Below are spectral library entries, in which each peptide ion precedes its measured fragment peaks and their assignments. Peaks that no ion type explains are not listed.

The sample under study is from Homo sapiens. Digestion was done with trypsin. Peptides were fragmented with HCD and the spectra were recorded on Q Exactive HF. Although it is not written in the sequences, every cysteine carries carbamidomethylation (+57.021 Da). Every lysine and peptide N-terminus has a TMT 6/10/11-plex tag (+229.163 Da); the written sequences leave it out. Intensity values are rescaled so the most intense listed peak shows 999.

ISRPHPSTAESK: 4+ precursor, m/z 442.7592
<pre>
	110.072 -> 338 = Imm-H
	145.097 -> 44 = int. TA-CO
	157.097 -> 55 = int. PS-CO
	167.082 -> 57 = int. PS-H2O
	173.092 -> 50 = int. TA
	185.092 -> 42 = int. PS
	207.124 -> 50 = int. PH-CO
	230.170 -> 553 = whole tag
	232.158 -> 98 = y2++
	235.119 -> 88 = int. PH
	274.171 -> 49 = b5+++
	293.697 -> 51 = b3++
	315.259 -> 61 = a1
	335.533 -> 44 = b7+++
	343.254 -> 73 = b1
	376.276 -> 719 = y1
	402.240 -> 113 = b5-NH3++
	410.753 -> 928 = b5++
	445.297 -> 50 = y2-H2O
	459.279 -> 95 = b6++
	463.308 -> 999 = y2
	493.790 -> 254 = b7-H2O++
	502.795 -> 196 = b7++
	544.314 -> 426 = b8-H2O++
	553.319 -> 211 = b8++
	569.361 -> 117 = b3-NH3
	574.340 -> 204 = y3-H2O
	586.388 -> 43 = b3
	588.838 -> 79 = b9++
	592.350 -> 240 = y3
	645.377 -> 59 = y4-H2O
	663.390 -> 58 = y4
	666.414 -> 110 = b4-NH3
	792.503 -> 49 = a5
	803.473 -> 105 = b5-NH3
	820.499 -> 56 = b5
</pre>
Chance of being right: 0.99

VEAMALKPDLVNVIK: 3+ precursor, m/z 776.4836
<pre>
	213.087 -> 45 = int. PD
	214.119 -> 31 = int. VN
	230.170 -> 999 = whole tag
	301.244 -> 143 = a1
	326.171 -> 43 = int. PDL
	327.202 -> 26 = int. LVN
	329.238 -> 148 = b1
	376.276 -> 366 = y1
	430.286 -> 40 = a2
	458.281 -> 197 = b2
	471.350 -> 24 = y2-H2O
	489.360 -> 202 = y2
	501.324 -> 27 = a3
	529.319 -> 143 = b3
	539.283 -> 37 = int. PDLVN
	588.429 -> 66 = y3
	601.373 -> 176 = b7++
	632.365 -> 35 = a4
	638.351 -> 44 = int. PDLVNV
	660.359 -> 198 = b4
	683.429 -> 25 = int. LKPD
	702.471 -> 134 = y4
	707.412 -> 379 = b9++
	731.396 -> 251 = b5
	742.486 -> 28 = y9++
	763.954 -> 57 = b10++
	801.540 -> 66 = y5
	813.488 -> 42 = b11++
	844.480 -> 123 = b6
	861.507 -> 76 = b12-H2O++
	870.510 -> 109 = b12++
	914.624 -> 129 = y6
	920.044 -> 30 = b13++
	1108.693 -> 24 = y8-H2O
	1126.704 -> 191 = y8
	1201.739 -> 34 = b7
</pre>
Chance of being right: 0.99

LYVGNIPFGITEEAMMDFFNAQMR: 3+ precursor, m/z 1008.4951
<pre>
	120.081 -> 153 = Imm-F
	158.092 -> 76 = y1-NH3
	175.119 -> 175 = y1
	200.103 -> 27 = int. AQ
	201.087 -> 33 = int. EA
	203.103 -> 73 = int. TE-CO
	213.087 -> 41 = int. TE-H2O
	217.134 -> 221 = int. PF-CO
	230.170 -> 137 = whole tag
	231.098 -> 132 = int. TE
	235.108 -> 34 = int. DF-CO
	241.082 -> 45 = int. EE-H2O
	245.128 -> 150 = int. PF
	247.075 -> 36 = int. MD
	259.092 -> 35 = int. EE
	262.118 -> 32 = int. FN
	263.103 -> 28 = int. DF
	289.133 -> 44 = y2-NH3
	302.150 -> 366 = int. PFG
	306.159 -> 75 = y2
	315.259 -> 68 = a1
	330.130 -> 27 = int. EEA
	333.156 -> 28 = int. FNA
	342.129 -> 30 = int. TEE-H2O
	343.254 -> 199 = b1
	360.140 -> 68 = int. TEE
	378.115 -> 29 = int. MMD
	415.234 -> 54 = int. IPFG
	434.218 -> 58 = y3
	478.322 -> 34 = a2
	505.255 -> 93 = y4
	506.318 -> 269 = b2
	577.391 -> 39 = a3
	602.271 -> 36 = y5-NH3
	605.386 -> 172 = b3
	619.298 -> 107 = y5
	662.407 -> 171 = b4
	748.455 -> 159 = a5
	766.366 -> 106 = y6
	776.450 -> 999 = b5
	861.539 -> 222 = a6
	889.534 -> 758 = b6
	913.435 -> 259 = y7
	1028.462 -> 138 = y8
	1133.655 -> 42 = b8
	1159.502 -> 101 = y9
	1190.678 -> 92 = b9
	1290.543 -> 64 = y10
	1291.546 -> 72 = y10 iso1
	1303.764 -> 26 = b10
	1361.582 -> 38 = y11
	1362.585 -> 48 = y11 iso1
</pre>
Chance of being right: 0.99

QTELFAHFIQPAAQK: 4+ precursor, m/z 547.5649
<pre>
	110.072 -> 999 = Imm-H
	120.081 -> 292 = Imm-F
	141.102 -> 82 = int. PA-CO
	169.097 -> 79 = int. PA
	181.108 -> 46 = int. AH-CO
	209.103 -> 40 = int. AH
	230.170 -> 284 = whole tag
	233.165 -> 51 = int. LF-CO
	244.158 -> 42 = y2-NH3++
	257.140 -> 48 = int. HF-CO
	261.160 -> 22 = int. LF
	285.135 -> 50 = int. HF
	330.234 -> 21 = a1
	356.171 -> 74 = int. FAH
	358.229 -> 70 = b1
	376.276 -> 482 = y1
	441.264 -> 32 = b2-H2O
	459.277 -> 70 = b2
	469.256 -> 20 = int. LFAH
	486.323 -> 39 = y2-H2O
	487.308 -> 149 = y2-NH3
	503.240 -> 26 = int. FAHF
	504.334 -> 271 = y2
	528.788 -> 630 = b7++
	558.345 -> 34 = y3-NH3
	560.324 -> 30 = a3
	575.372 -> 434 = y3
	588.321 -> 321 = b3
	602.322 -> 312 = b8++
	646.409 -> 50 = y4
	658.864 -> 89 = b9++
	673.408 -> 21 = a4
	701.403 -> 278 = b4
	722.893 -> 44 = b10++
	743.461 -> 20 = y5
	820.477 -> 34 = a5
	848.471 -> 332 = b5
	891.515 -> 37 = a6
	919.509 -> 887 = b6
	1056.569 -> 44 = b7
</pre>
Chance of being right: 0.99